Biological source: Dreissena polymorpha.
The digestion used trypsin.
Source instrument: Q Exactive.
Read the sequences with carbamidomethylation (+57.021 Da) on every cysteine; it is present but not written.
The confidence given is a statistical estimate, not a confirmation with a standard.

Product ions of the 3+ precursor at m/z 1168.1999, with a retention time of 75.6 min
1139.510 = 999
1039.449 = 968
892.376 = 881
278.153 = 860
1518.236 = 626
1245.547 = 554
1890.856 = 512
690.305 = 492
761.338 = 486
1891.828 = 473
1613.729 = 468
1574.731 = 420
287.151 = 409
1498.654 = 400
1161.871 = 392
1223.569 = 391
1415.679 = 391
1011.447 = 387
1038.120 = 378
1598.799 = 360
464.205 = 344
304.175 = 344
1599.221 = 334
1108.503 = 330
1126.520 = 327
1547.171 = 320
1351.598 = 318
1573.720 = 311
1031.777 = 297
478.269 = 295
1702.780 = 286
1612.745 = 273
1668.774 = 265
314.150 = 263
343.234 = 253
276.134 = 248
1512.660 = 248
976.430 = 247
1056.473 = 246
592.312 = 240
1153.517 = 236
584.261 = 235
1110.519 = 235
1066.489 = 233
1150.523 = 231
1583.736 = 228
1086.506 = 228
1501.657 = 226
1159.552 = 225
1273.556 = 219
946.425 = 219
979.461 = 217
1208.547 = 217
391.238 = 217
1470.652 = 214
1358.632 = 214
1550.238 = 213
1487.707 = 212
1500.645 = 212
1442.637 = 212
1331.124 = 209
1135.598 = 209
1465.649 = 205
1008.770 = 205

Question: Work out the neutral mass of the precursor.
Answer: Using (m/z − 1.00728) × 3, the mass is 3501.578 Da.

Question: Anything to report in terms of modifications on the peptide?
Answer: None to report.

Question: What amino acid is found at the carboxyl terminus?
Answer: K = lysine.

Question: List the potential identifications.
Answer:
  FRCPEAMFQPSFLGMESAGIHETTYHSIMK | good

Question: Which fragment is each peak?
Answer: 278.153 y2, 287.151 b2-NH3, 304.175 b2, 391.238 y3, 464.205 b3, 478.269 y4, 584.261 b9 2+, 690.305 b5, 761.338 b6, 892.376 b7, 946.425 y17 2+, 1011.447 a8, 1039.449 b8, 1159.552 y21-H2O 2+, 1223.569 y22-H2O 2+, 1351.598 b11, 1487.707 y13, 1498.654 b12, 1668.774 b14

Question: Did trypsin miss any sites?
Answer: n = 1; after R2.